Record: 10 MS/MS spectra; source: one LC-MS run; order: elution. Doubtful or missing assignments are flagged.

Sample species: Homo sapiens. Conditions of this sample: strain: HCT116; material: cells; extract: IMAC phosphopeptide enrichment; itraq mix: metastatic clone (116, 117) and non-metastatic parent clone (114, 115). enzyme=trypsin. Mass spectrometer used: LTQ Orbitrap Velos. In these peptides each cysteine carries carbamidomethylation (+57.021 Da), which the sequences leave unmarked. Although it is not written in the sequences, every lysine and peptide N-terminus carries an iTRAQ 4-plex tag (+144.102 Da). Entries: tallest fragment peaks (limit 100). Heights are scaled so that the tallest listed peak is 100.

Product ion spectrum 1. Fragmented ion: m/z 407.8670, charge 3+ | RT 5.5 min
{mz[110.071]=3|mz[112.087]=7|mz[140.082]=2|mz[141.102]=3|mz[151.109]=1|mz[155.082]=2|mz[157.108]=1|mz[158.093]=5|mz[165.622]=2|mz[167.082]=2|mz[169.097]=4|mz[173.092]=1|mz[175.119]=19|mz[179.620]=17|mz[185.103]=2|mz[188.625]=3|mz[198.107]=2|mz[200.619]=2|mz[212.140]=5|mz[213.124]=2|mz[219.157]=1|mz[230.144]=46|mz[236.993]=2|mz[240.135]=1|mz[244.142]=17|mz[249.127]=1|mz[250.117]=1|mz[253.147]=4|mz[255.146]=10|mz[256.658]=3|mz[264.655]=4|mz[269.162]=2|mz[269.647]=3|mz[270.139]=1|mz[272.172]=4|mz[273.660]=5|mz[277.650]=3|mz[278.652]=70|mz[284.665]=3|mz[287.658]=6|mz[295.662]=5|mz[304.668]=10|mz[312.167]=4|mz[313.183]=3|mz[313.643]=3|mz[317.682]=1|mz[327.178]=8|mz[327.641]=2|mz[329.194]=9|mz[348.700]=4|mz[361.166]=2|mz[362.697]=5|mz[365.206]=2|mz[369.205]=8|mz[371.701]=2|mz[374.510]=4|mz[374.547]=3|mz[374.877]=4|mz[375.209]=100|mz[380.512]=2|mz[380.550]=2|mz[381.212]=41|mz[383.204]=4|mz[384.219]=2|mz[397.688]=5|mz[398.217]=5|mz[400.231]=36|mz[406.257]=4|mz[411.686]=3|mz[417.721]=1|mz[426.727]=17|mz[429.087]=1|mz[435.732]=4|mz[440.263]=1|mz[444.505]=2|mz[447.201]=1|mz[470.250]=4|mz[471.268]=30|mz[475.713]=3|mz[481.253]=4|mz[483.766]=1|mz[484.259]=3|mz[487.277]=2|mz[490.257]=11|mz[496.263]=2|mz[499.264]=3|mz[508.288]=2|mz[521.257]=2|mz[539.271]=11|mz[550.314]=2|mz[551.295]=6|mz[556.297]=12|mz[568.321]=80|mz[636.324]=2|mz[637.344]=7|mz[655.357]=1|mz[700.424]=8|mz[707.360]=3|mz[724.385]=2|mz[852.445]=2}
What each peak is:
| m/z | ion |
|---|---|
| 175.119 | y1 |
| 272.172 | y2 |
| 329.194 | y3 |
| 400.231 | y4 |
| 200.619 | y4(2+) |
| 471.268 | y5 |
| 568.321 | y6 |
| 284.665 | y6(2+) |
| 179.620 | b2(2+) |
| 487.277 | b3 |
| 244.142 | b3(2+) |
| 327.641 | b4(2+) |
| 411.686 | b6(2+) |
| 447.201 | b7(2+) |
| 475.713 | b8(2+) |
| 157.108 | y1-H2O |
| 158.093 | y1-NH3 |
| 255.146 | y2-NH3 |
| 312.167 | y3-NH3 |
| 383.204 | y4-NH3 |
| 551.295 | y6-NH3 |
| 637.344 | y7-H3PO4 |
| 470.250 | b3-NH3 |
| 556.297 | b4-H3PO4 |
| 278.652 | b4-H3PO4(2+) |
| 327.178 | b5-H3PO4(2+) |
| 724.385 | b6-H3PO4 |
| 362.697 | b6-H3PO4(2+) |
| 398.217 | b7-H3PO4(2+) |
| 852.445 | b8-H3PO4 |
| 426.727 | b8-H3PO4(2+) |
| 375.209 | p-H3PO4(3+) |
| 141.102 | int. PA-CO |
| 155.082 | int. GP |
| 169.097 | int. PA |
| 240.135 | int. PAA |
| 112.087 | immonium R-NH3 |
ID: GRES(+79.97)PAAGPR
Match confidence: very likely
PTMs: phosphorylation on S4
Chemical formula: C44[13C]3H81N17[15N]O18P
Species: Homo sapiens

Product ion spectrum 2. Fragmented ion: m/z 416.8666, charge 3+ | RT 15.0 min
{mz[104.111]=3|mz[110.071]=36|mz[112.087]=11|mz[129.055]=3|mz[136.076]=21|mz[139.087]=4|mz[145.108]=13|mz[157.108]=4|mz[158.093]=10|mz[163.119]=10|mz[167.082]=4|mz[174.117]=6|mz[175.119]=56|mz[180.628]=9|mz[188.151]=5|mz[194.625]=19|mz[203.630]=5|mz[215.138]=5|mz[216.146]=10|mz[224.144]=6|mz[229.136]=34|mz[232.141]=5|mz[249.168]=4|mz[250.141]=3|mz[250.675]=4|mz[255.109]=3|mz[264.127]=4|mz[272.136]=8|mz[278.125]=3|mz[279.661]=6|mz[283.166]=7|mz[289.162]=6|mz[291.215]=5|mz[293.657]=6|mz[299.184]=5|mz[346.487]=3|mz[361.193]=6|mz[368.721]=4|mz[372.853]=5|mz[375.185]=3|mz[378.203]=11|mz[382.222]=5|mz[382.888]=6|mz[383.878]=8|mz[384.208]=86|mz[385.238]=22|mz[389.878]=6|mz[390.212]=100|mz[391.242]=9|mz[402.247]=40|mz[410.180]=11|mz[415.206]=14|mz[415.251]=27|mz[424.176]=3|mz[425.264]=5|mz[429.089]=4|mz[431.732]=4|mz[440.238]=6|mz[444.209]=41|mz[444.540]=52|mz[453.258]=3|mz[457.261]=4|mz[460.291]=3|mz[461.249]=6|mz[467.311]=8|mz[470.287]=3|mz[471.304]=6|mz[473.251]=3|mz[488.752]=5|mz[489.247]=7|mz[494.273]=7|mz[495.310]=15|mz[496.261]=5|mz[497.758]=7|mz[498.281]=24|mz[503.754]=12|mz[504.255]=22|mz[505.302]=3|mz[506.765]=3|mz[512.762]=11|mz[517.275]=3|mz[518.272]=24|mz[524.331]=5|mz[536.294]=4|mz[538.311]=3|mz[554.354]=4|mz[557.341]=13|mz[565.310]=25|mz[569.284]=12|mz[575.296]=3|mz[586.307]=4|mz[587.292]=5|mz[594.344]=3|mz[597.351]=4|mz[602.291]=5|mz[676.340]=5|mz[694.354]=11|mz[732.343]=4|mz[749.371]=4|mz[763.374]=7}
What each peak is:
| m/z | ion |
|---|---|
| 175.119 | y1 |
| 289.162 | y2 |
| 402.247 | y3 |
| 565.310 | y4 |
| 694.354 | y5 |
| 232.141 | b1 |
| 194.625 | b2(2+) |
| 278.125 | b3(2+) |
| 424.176 | b5(2+) |
| 157.108 | y1-H2O |
| 158.093 | y1-NH3 |
| 272.136 | y2-NH3 |
| 676.340 | y5-H2O |
| 763.374 | y6-H3PO4 |
| 457.261 | b3-H3PO4 |
| 229.136 | b3-H3PO4(2+) |
| 586.307 | b4-H3PO4 |
| 293.657 | b4-H3PO4(2+) |
| 749.371 | b5-H3PO4 |
| 375.185 | b5-H3PO4(2+) |
| 431.732 | b6-H3PO4(2+) |
| 488.752 | b7-H3PO4(2+) |
| 384.208 | p-H3PO4(3+) |
| 112.087 | immonium R-NH3 |
| 136.076 | immonium Y |
| 145.108 | cleaved tag |
ID: SRS(+79.97)EYLNR
Match confidence: very likely
PTMs: phosphorylation on S3
Chemical formula: C46[13C]3H82N16[15N]O19P
Species: Homo sapiens

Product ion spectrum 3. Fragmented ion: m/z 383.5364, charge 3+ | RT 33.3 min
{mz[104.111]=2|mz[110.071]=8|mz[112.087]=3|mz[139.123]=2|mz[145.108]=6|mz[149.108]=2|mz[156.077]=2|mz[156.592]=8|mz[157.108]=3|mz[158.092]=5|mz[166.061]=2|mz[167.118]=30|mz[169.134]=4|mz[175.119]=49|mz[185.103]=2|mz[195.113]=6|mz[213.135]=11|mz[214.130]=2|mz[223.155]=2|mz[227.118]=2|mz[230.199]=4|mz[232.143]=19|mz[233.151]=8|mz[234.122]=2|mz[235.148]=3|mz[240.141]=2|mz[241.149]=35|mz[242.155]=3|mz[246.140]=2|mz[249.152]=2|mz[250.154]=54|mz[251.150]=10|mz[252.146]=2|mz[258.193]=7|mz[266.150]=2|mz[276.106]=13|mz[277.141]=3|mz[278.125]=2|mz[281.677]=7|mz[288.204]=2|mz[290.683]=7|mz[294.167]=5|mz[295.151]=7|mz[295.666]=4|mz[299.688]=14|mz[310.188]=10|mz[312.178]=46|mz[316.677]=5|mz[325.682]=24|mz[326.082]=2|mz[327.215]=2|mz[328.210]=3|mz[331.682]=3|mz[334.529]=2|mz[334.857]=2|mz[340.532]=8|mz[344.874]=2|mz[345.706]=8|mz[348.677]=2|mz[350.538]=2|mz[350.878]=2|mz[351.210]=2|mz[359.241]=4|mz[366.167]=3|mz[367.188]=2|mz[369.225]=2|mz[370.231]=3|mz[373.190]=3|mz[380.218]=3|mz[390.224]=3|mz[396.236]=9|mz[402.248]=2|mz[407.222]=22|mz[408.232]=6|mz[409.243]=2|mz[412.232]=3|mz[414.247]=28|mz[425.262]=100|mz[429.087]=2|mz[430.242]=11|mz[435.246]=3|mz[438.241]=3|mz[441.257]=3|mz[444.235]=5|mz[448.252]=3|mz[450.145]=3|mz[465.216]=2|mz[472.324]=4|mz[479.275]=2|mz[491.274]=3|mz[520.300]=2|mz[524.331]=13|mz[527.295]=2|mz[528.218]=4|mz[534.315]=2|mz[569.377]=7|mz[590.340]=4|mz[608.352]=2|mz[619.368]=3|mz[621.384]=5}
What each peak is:
| m/z | ion |
|---|---|
| 175.119 | y1 |
| 288.204 | y2 |
| 425.262 | y3 |
| 213.135 | y3(2+) |
| 157.108 | y1-H2O |
| 158.092 | y1-NH3 |
| 408.232 | y3-NH3 |
| 325.682 | y5-NH3(2+) |
| 327.215 | b2-H3PO4 |
| 350.878 | p-H3PO4(3+) |
| 110.071 | immonium H |
| 112.087 | immonium R-NH3 |
| 145.108 | cleaved tag |
| 351.210 | p-H3PO4(3+)+i |
| 409.243 | y3-NH3+i |
ID: S(+79.97)LGLEHLR
Match confidence: long shot
Alternative assignments: ERLT(+79.97)LHR (long shot)
More than one peptide fits the precursor and some of the fragments.

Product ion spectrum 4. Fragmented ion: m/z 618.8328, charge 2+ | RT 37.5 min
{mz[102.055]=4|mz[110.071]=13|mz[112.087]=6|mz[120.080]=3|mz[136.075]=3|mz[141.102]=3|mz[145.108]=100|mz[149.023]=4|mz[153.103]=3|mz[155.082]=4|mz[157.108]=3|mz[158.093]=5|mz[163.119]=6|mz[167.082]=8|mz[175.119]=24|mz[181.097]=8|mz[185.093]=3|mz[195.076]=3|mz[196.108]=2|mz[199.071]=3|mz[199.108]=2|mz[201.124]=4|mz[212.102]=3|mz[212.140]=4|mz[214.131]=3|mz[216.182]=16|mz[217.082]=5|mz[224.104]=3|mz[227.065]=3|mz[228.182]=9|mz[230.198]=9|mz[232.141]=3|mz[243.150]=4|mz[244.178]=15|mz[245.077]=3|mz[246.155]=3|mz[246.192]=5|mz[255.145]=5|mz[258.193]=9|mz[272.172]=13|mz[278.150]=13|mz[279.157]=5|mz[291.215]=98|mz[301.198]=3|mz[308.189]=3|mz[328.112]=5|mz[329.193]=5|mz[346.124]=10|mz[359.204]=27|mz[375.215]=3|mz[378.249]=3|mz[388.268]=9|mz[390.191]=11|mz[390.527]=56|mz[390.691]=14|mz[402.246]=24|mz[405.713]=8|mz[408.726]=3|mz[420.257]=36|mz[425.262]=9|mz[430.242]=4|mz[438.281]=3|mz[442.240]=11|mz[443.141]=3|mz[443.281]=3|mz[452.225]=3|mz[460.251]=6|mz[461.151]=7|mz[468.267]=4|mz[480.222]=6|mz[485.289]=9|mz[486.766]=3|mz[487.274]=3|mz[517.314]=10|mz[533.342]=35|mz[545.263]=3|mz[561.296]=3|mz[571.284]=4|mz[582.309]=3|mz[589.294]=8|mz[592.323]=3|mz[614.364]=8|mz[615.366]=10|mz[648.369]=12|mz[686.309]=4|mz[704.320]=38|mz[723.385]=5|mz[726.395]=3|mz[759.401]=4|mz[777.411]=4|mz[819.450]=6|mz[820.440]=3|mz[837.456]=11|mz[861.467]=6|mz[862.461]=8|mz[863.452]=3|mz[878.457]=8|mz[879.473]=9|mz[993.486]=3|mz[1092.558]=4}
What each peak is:
| m/z | ion |
|---|---|
| 291.215 | y1 |
| 420.257 | y2 |
| 533.342 | y3 |
| 648.369 | y4 |
| 777.411 | y5 |
| 878.457 | y6 |
| 993.486 | y7 |
| 244.178 | b1 |
| 359.204 | b2 |
| 460.251 | b3 |
| 589.294 | b4 |
| 704.320 | b5 |
| 402.246 | y2-H2O |
| 759.401 | y5-H2O |
| 442.240 | b3-H2O |
| 571.284 | b4-H2O |
| 686.309 | b5-H2O |
| 216.182 | a1 |
| 561.296 | a4 |
| 328.112 | int. DTE-H2O |
| 346.124 | int. DTE |
| 461.151 | int. DTED |
| 102.055 | immonium E |
| 145.108 | cleaved tag |
ID: VDTEDIEK
Match confidence: near certain
PTMs: only the fixed ones
Chemical formula: C47[13C]6H89N11[15N]2O20
Species: Homo sapiens

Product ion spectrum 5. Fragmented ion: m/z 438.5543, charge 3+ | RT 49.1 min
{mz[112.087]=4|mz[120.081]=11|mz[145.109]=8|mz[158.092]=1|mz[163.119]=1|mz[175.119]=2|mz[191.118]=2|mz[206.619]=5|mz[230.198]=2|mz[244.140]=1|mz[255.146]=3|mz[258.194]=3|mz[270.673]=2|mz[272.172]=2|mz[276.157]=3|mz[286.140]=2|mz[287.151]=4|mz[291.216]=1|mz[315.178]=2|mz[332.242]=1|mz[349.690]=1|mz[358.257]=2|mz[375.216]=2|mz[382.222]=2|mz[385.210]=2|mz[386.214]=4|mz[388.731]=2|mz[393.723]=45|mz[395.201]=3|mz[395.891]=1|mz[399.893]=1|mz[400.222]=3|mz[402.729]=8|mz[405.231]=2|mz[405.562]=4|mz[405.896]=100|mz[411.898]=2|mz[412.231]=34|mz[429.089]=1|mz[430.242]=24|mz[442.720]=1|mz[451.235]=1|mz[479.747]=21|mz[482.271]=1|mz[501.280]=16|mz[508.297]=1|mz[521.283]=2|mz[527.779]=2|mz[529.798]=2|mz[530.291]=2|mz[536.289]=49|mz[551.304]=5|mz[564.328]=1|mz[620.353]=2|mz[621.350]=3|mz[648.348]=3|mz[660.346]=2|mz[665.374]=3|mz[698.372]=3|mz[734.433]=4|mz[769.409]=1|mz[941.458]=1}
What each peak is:
| m/z | ion |
|---|---|
| 175.119 | y1 |
| 258.194 | b1 |
| 430.242 | b3 |
| 501.280 | b4 |
| 648.348 | b5 |
| 402.729 | b6(2+) |
| 158.092 | y1-NH3 |
| 244.140 | y2-H3PO4 |
| 315.178 | y3-H3PO4 |
| 206.619 | y4-H3PO4(2+) |
| 451.235 | y8-H3PO4(2+) |
| 479.747 | y9-H3PO4(2+) |
| 412.231 | b3-H2O |
| 393.723 | b6-H2O(2+) |
| 521.283 | b9-H3PO4(2+) |
| 230.198 | a1 |
| 620.353 | a5 |
| 405.896 | p-H3PO4(3+) |
| 375.216 | int. AFR |
| 112.087 | immonium R-NH3 |
| 120.081 | immonium F |
| 145.109 | cleaved tag |
ID: LGDAFRPAS(+79.97)R
Match confidence: near certain
PTMs: phosphorylation on S9
Chemical formula: C51[13C]3H89N17[15N]O18P
Species: Homo sapiens

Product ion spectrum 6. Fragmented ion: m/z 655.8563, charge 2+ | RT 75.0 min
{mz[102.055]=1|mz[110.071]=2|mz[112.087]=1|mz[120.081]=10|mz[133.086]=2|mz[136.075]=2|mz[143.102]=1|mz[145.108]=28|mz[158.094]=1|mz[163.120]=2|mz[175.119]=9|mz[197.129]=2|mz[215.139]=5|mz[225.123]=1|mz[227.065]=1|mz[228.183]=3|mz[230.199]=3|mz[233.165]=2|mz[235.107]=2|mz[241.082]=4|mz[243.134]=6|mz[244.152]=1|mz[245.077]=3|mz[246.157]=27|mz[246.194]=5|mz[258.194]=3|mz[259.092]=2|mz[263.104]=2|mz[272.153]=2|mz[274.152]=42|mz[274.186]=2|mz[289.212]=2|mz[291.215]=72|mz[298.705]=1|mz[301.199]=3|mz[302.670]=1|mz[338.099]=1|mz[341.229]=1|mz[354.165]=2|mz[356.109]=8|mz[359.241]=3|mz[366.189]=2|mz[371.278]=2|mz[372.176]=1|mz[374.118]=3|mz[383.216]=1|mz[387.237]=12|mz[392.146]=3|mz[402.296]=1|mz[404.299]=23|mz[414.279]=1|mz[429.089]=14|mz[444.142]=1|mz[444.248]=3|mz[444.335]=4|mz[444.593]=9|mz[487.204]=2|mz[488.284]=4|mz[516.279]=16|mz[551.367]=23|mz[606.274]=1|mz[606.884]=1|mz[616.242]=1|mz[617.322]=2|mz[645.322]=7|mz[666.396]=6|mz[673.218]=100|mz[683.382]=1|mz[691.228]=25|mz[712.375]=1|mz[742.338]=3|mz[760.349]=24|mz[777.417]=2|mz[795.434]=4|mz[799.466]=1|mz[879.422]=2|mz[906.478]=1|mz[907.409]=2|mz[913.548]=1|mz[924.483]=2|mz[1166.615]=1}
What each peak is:
| m/z | ion |
|---|---|
| 291.215 | y1 |
| 404.299 | y2 |
| 551.367 | y3 |
| 666.396 | y4 |
| 795.434 | y5 |
| 924.483 | y6 |
| 274.152 | b1 |
| 387.237 | b2 |
| 516.279 | b3 |
| 645.322 | b4 |
| 760.349 | b5 |
| 274.186 | y1-NH3 |
| 906.478 | y6-H2O |
| 742.338 | b5-H2O |
| 246.157 | a1 |
| 359.241 | a2 |
| 488.284 | a3 |
| 617.322 | a4 |
| 215.139 | int. LE-CO |
| 225.123 | int. LE-H2O |
| 227.065 | int. ED-H2O |
| 235.107 | int. DF-CO |
| 241.082 | int. EE-H2O |
| 243.134 | int. LE |
| 245.077 | int. ED |
| 259.092 | int. EE |
| 263.104 | int. DF |
| 354.165 | int. LEE-H2O |
| 356.109 | int. EED-H2O |
| 372.176 | int. LEE |
| 374.118 | int. EED |
| 392.146 | int. EDF |
| 487.204 | int. LEED |
| 102.055 | immonium E |
| 120.081 | immonium F |
| 145.108 | cleaved tag |
ID: ELEEDFIK
Match confidence: very likely
PTMs: only the fixed ones
Chemical formula: C54[13C]6H95N11[15N]2O19
Species: Homo sapiens

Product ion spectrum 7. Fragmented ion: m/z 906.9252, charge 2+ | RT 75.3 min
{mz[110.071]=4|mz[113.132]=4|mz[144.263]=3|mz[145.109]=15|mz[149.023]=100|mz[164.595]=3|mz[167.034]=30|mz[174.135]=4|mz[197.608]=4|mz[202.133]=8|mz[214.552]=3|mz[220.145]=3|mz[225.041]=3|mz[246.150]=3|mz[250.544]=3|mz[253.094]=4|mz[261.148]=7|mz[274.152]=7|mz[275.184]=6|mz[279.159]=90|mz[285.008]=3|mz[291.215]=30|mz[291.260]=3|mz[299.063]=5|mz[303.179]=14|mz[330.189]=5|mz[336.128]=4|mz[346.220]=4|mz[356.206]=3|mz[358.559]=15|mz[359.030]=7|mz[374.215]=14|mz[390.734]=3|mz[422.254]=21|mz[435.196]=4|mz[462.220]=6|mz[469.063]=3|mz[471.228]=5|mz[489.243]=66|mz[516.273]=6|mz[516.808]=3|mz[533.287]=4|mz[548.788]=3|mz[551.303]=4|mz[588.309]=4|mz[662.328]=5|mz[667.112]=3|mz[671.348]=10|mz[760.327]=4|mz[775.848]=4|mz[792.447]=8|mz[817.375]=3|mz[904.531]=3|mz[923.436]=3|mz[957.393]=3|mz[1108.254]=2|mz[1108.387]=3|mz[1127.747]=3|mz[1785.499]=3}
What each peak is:
| m/z | ion |
|---|---|
| 291.215 | y1 |
| 422.254 | y2 |
| 551.303 | y3 |
| 792.447 | y5 |
| 202.133 | b1 |
| 303.179 | b2 |
| 374.215 | b3 |
| 489.243 | b4 |
| 588.309 | b5 |
| 533.287 | y3-H2O |
| 662.328 | y4-NH3 |
| 356.206 | b3-H2O |
| 471.228 | b4-H2O |
| 671.348 | b6-H3PO4 |
| 923.436 | b8-H3PO4 |
| 462.220 | b8-H3PO4(2+) |
| 174.135 | a1 |
| 275.184 | a2 |
| 346.220 | a3 |
| 110.071 | immonium H |
| 145.109 | cleaved tag |
ID: GTADVT(+79.97)HDLQEMK
Match confidence: near certain
PTMs: phosphorylation on T6
Chemical formula: C67[13C]6H122N19[15N]2O28PS
Species: Homo sapiens

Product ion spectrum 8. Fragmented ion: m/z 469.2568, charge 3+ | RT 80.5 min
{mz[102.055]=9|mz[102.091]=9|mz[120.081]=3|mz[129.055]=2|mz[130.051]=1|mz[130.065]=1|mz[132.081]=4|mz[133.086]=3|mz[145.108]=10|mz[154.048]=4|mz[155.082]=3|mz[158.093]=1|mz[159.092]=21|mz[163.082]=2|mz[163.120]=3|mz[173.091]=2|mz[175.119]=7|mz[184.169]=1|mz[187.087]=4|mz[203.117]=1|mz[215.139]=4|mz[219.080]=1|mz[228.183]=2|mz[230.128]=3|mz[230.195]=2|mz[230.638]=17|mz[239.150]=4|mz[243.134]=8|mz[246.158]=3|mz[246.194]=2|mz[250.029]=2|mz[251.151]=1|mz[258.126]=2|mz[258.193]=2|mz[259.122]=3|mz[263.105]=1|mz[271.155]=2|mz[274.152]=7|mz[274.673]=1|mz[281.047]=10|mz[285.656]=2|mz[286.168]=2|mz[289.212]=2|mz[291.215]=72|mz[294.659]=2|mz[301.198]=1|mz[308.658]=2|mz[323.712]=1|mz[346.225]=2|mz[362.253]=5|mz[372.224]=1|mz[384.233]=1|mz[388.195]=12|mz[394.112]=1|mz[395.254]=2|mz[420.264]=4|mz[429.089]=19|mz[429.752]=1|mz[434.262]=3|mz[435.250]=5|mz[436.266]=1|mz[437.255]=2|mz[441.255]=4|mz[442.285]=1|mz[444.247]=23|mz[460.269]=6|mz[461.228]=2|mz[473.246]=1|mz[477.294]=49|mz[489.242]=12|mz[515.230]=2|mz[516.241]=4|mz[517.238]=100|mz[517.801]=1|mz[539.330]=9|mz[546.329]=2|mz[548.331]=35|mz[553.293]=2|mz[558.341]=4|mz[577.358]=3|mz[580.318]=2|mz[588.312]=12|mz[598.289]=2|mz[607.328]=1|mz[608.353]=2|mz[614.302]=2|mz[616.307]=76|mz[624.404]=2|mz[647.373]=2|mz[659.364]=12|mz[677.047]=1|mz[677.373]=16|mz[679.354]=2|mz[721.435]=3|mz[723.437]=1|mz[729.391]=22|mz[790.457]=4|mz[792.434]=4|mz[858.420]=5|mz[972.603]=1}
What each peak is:
| m/z | ion |
|---|---|
| 291.215 | y1 |
| 477.294 | y2 |
| 239.150 | y2(2+) |
| 548.331 | y3 |
| 274.673 | y3(2+) |
| 677.373 | y4 |
| 790.457 | y5 |
| 274.152 | b1 |
| 388.195 | b2 |
| 517.238 | b3 |
| 616.307 | b4 |
| 729.391 | b5 |
| 460.269 | y2-NH3 |
| 230.638 | y2-NH3(2+) |
| 659.364 | y4-H2O |
| 436.266 | y6-H2O(2+) |
| 246.158 | a1 |
| 489.242 | a3 |
| 588.312 | a4 |
| 215.139 | int. LE-CO |
| 230.128 | int. AW-CO |
| 243.134 | int. LE |
| 258.126 | int. AW |
| 102.055 | immonium E |
| 159.092 | immonium W |
| 145.108 | cleaved tag |
ID: ENEVLEAWK
Match confidence: near certain
PTMs: only the fixed ones
Chemical formula: C58[13C]6H100N14[15N]2O19
Species: Homo sapiens

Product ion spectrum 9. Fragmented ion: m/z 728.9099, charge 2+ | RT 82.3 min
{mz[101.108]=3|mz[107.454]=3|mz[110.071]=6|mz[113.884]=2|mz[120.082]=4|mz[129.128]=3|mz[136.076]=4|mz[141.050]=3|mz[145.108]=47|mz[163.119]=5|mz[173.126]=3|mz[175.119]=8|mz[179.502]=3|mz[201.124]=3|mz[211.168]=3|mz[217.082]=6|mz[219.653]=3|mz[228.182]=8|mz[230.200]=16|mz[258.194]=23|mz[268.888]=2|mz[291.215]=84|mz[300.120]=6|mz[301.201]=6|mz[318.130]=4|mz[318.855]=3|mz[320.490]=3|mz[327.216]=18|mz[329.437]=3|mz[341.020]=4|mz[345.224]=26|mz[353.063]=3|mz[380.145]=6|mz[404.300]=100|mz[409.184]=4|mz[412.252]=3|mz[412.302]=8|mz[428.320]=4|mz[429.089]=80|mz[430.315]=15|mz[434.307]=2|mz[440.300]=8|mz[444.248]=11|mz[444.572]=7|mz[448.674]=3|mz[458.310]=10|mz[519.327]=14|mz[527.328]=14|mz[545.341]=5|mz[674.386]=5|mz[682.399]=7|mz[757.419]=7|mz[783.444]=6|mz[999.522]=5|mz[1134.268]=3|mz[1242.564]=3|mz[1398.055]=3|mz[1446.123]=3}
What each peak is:
| m/z | ion |
|---|---|
| 291.215 | y1 |
| 404.300 | y2 |
| 519.327 | y3 |
| 783.444 | y5 |
| 999.522 | y7 |
| 258.194 | b1 |
| 345.224 | b2 |
| 458.310 | b3 |
| 545.341 | b4 |
| 674.386 | b5 |
| 327.216 | b2-H2O |
| 440.300 | b3-H2O |
| 527.328 | b4-H2O |
| 757.419 | b6-H2O |
| 230.200 | a1 |
| 430.315 | a3 |
| 173.126 | int. SI-CO |
| 201.124 | int. SI |
| 217.082 | int. SE |
| 300.120 | int. SET-H2O |
| 318.130 | int. SET |
| 380.145 | int. TYD |
| 136.076 | immonium Y |
| 145.108 | cleaved tag |
ID: LSISETYDLK
Match confidence: near certain
PTMs: only the fixed ones
Chemical formula: C60[13C]6H109N13[15N]2O21
Species: Bos taurus

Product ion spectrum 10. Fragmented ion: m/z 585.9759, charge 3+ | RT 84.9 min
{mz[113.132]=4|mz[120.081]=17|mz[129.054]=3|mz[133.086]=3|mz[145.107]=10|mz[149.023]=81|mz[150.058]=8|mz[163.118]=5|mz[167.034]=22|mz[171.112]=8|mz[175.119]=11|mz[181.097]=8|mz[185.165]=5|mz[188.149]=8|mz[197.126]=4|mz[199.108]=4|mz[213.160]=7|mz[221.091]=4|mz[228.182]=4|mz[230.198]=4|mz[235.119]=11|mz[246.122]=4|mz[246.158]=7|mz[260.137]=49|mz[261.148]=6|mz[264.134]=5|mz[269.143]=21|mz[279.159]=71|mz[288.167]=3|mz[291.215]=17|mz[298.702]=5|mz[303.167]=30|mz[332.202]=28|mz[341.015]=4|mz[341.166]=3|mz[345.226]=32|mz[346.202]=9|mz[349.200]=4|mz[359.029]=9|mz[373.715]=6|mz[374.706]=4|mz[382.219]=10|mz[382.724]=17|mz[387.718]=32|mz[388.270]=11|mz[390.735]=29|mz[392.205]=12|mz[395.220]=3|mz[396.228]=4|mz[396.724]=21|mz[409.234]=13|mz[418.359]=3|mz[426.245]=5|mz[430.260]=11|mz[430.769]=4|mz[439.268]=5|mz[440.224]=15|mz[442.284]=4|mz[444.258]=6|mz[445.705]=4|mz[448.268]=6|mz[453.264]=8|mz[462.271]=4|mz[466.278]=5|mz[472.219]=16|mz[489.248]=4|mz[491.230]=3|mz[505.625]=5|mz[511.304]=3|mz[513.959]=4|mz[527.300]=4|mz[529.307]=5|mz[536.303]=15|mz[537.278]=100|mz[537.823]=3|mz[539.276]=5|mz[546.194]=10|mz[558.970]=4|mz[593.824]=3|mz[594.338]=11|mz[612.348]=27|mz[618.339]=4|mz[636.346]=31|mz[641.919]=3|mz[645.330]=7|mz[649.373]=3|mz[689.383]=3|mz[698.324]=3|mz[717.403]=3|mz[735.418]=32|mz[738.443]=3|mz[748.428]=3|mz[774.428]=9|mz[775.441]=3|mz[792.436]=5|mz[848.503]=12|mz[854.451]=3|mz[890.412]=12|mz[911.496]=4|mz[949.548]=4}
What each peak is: no assignments
ID: none found